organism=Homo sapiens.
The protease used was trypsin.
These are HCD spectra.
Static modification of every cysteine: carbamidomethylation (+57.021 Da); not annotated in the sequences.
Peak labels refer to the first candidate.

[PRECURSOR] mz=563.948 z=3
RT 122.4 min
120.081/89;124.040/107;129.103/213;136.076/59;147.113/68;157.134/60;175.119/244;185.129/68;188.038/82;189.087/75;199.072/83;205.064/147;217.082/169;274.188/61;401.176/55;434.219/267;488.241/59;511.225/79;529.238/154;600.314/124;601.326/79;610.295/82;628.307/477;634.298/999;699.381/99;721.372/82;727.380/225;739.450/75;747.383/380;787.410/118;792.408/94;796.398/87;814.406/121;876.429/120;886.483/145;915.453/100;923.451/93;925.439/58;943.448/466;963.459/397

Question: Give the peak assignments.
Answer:
m/z 175.119: y1
m/z 274.188: y2
m/z 434.219: y3
m/z 634.298: y5
m/z 747.383: y6
m/z 876.429: y7
m/z 963.459: y8
m/z 401.176: b3
m/z 529.238: b4
m/z 628.307: b5
m/z 727.380: b6
m/z 814.406: b7
m/z 943.448: b8
m/z 511.225: b4-H2O
m/z 610.295: b5-H2O
m/z 796.398: b7-H2O
m/z 925.439: b8-H2O
m/z 217.082: a2
m/z 600.314: a5
m/z 699.381: a6
m/z 915.453: a8
m/z 157.134: int LA-CO
m/z 185.129: int LA

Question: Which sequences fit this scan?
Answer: EDRQVVSELAECVR (confidence 99%)

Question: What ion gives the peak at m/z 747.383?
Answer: At m/z 747.383: y6, corresponding to the last 6 residues (LAECVR), charge 1+.

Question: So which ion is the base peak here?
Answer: It is y5 at m/z 634.298: the last 5 residues (AECVR), charge 1+.